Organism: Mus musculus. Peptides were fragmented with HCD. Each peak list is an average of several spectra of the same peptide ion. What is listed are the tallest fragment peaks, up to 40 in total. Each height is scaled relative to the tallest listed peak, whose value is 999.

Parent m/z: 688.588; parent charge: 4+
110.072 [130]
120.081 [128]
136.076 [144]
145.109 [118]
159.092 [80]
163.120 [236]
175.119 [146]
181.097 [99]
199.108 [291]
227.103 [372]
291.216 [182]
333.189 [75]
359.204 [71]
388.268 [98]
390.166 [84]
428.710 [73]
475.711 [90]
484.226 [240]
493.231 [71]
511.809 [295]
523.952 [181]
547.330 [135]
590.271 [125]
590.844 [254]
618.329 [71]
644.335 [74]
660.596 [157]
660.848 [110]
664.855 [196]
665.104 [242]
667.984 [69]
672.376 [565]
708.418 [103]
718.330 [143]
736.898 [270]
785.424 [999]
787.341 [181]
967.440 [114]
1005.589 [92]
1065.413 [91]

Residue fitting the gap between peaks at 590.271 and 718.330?
Here the gap is 128.059, a match for glutamine (Q) with its residue mass of 128.059.

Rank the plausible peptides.
1) [iTRAQ4plex]-TSPC[Carbamidomethyl]QS[Phospho]PTVPEYSAPSLPIRPSR, fairly high, 95%

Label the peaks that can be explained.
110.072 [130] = unknown
120.081 [128] = unknown
136.076 [144] = immonium Y
145.109 [118] = intact tag
159.092 [80] = unknown
163.120 [236] = unknown
175.119 [146] = y1
181.097 [99] = PT-H2O internal
199.108 [291] = PT internal
227.103 [372] = PE internal
291.216 [182] = unknown
333.189 [75] = b2
359.204 [71] = y3
388.268 [98] = unknown
390.166 [84] = PEY internal
428.710 [73] = unknown
475.711 [90] = unknown
484.226 [240] = unknown
493.231 [71] = unknown
511.809 [295] = y9²⁺
523.952 [181] = y14³⁺
547.330 [135] = y10²⁺
590.271 [125] = b4
590.844 [254] = y11²⁺
618.329 [71] = unknown
644.335 [74] = unknown
660.596 [157] = unknown
660.848 [110] = unknown
664.855 [196] = unknown
665.104 [242] = unknown
667.984 [69] = unknown
672.376 [565] = y12²⁺
708.418 [103] = y6-NH3
718.330 [143] = b5
736.898 [270] = y13²⁺
785.424 [999] = y14²⁺
787.341 [181] = unknown
967.440 [114] = unknown
1005.589 [92] = y9-NH3
1065.413 [91] = b8-H2O

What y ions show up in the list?
y1, y3, y9, y10, y11, y12, y13 and y14.

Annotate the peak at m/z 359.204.
The identity of the m/z 359.204 peak is y3: the last 3 residues (PSR), charge 1+.